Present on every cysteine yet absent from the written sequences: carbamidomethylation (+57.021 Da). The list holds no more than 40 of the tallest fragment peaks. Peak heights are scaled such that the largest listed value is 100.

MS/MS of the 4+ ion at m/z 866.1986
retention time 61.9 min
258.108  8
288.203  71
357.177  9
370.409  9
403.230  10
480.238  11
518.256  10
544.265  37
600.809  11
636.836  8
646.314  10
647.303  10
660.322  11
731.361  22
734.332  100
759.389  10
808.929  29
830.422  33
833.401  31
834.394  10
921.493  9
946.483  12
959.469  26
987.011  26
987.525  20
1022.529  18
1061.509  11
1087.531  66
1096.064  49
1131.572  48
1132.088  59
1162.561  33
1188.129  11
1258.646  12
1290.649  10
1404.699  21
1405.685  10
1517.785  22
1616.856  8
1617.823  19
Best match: LSDSKEAVEQIAFADQIVLNKTDLVSEDDLR - high
Mods: none; Formula: C149H245N39O55; Calculated mass: 3460.7573 Da; Precursor mass error: +2.3 ppm; Share of listed intensity explained: 84%; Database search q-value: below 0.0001; Protein match: Low-affinity zinc transport protein (CCNA_00323, A0A0H3C3B1); Location: 142-172; Taxon: Caulobacter vibrioides; Stretches of unproven order: L1-E6, D15-I17, L30-R31
Marked peaks:
- 258.11: internal-EQ
- 288.20: y2
- 357.18: b7-H2O^2
- 403.23: y3
- 480.24: b9^2
- 518.26: y4
- 544.27: b10^2
- 600.81: b11^2
- 647.30: y5
- 660.32: b6
- 731.36: b7
- 734.33: y6
- 759.39: y13^2
- 808.93: y14^2
- 830.42: b8
- 833.40: y7
- 946.48: y8
- 959.47: b9
- 987.01: y17^2
- 1022.53: y18^2
- 1061.51: y9
- 1087.53: b10
- 1096.06: y19^2
- 1131.57: y20^2
- 1162.56: y10
- 1188.13: y21^2
- 1258.65: b23^2
- 1290.65: y11
- 1404.70: y12
- 1517.79: y13
- 1616.86: y14

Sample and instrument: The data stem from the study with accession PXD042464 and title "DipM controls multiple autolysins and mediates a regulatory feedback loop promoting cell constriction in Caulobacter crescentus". Sample source (organism): Caulobacter vibrioides. Conditions of this sample: strain: NA1000 derivative; material: cells; extract: anti-FLAG co-immunoprecipitation after formaldehyde crosslinking. The proteins were cleaved with trypsin. Precursors were fragmented using HCD; instrument: Q Exactive Plus.